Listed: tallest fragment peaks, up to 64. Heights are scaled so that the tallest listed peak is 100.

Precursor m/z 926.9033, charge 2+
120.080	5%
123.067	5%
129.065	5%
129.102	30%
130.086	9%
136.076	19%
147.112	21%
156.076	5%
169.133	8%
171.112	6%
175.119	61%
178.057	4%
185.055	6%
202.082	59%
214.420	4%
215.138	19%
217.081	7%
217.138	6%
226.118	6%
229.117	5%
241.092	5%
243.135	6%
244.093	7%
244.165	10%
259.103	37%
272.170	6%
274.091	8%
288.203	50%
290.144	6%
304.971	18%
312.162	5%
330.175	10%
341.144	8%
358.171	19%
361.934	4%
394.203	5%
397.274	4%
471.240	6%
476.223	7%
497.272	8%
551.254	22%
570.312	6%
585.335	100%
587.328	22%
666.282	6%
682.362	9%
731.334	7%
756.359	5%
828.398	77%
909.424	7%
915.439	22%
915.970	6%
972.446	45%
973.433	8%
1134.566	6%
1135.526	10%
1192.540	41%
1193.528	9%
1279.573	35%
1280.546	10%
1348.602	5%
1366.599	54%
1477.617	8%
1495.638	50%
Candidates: {"NSGVESSGYGSPGPTWDR": "99%"}
Mods: none; Elemental formula: C78H113N23O30; Calculated monoisotopic mass: 1851.8024 Da; Mass error: -5.6 ppm; Bonds covered: 14 of 17; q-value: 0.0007; Protein: ATP-dependent RNA helicase A (Dhx9, O70133); Location: 126-143; Taxon: Mus musculus; Precursor neutral mass: 1851.792 Da
Peak labels:
  136.076 imm. Y
  175.119 y1
  185.055 b2-NH3
  202.082 b2
  217.081 int(ES)
  229.117 int(VE)
  241.092 b3-H2O
  259.103 b3
  290.144 y2
  330.175 a4
  341.144 b4-NH3
  358.171 b4
  476.223 y3
  731.334 y6
  828.398 y7
  915.439 y8
  972.446 y9
  1135.526 y10
  1192.540 y11
  1279.573 y12
  1348.602 y13-H2O
  1366.599 y13
  1477.617 y14-H2O
  1495.638 y14

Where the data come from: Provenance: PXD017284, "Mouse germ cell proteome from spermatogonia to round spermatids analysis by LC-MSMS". Sample organism: Mus musculus. The sample: material: male germ cells; time: round spermatids; fraction: fraction 1. Digestion protease: trypsin. Fragmentation by HCD; spectra measured on Q Exactive HF.